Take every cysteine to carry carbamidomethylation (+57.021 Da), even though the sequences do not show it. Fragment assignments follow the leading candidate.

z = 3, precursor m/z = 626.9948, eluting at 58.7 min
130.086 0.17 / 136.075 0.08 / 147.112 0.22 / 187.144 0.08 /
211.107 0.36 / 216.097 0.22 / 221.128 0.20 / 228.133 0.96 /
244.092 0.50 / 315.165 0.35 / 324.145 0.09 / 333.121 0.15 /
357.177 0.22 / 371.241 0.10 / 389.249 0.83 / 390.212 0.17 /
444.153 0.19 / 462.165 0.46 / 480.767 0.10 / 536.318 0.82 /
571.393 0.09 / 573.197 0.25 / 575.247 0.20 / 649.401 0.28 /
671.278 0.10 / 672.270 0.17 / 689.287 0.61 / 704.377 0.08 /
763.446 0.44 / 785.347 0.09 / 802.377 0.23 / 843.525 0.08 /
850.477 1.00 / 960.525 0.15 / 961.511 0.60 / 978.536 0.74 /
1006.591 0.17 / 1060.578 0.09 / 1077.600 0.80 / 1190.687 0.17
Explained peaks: 147.112 y1+; 389.249 y2+; 536.318 y3+; 649.401 y4+; 763.446 y5+; 850.477 y6+; 978.536 y7+; 1077.600 y8+; 1190.687 y9+; 228.133 b2+; 315.165 b3+; 689.287 b6+; 802.377 b7+; 130.086 y1-NH3+; 371.241 y2-H2O+; 960.525 y7-H2O+; 961.511 y7-NH3+; 480.767 y7-H2O++; 1060.578 y8-NH3+; 211.107 b2-NH3+; 671.278 b6-H2O+; 672.270 b6-NH3+; 785.347 b7-NH3+; 216.097 internal QS; 244.092 internal NE; 333.121 internal SMN; 357.177 internal NEI; 390.212 internal FK[+114.0429]; 462.165 internal SMNE
Candidate: VQSMNEIVQSNLFK[+114.0429]K (very strong, 99%)
PTMs: a diglycine remnant of ubiquitin on K14
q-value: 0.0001
Species: Mus musculus
Measured neutral mass: 1877.963 Da
Order taken from the database: V1-Q2, M4-E6

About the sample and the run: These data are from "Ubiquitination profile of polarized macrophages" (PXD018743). Species sampled: Mus musculus. The study profiles protein ubiquitination in mouse macrophages polarized by different stimuli. Macrophages treated with PBS (control), LPS (pro-inflammatory) or IL-4 (alternative stimulation) were subjected to ubiquitin-remnant (K-ε-GG) peptide enrichment and label-free LC-MS/MS, one run per condition. Recorded for this sample: material: macrophages; treatment: interleukin-4; extract: K-ε-GG ubiquitin remnant peptide enrichment. Digest: trypsin. Instrument and fragmentation method: Q Exactive, HCD.